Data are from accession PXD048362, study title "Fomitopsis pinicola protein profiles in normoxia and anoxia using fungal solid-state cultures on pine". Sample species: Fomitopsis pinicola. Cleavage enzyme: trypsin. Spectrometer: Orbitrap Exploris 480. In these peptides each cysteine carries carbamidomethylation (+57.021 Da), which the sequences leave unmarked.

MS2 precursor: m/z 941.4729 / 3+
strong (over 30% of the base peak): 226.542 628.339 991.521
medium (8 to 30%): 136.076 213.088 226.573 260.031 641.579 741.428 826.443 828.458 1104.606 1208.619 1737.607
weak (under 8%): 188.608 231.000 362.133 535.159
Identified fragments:
991.521 → y(8)
628.339 → y(5)
828.458 → y(7)
1104.606 → y(9)
826.443 → b(8)
741.428 → y(6)
1208.619 → b(12)
136.076 → Y immonium
213.088 → int(PD)
Call: KELGQAAQPDVAYDTMIYSIPEVQR
Assignment confidence: fairly high
Next best: n/a
Elemental formula: C124H196N32O41S | Theoretical neutral mass: 2821.3956 Da | Error: +0.4 ppm | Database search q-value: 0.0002 | Protein match: 3-isopropylmalate dehydrogenase (FOMPIDRAFT_1025558, S8FBQ9) | Position in protein: 150-174 | Neutral mass: 2821.397 Da | Stretches of unproven order: K1-Q8, P9-A12, Y13-M16, P21-R25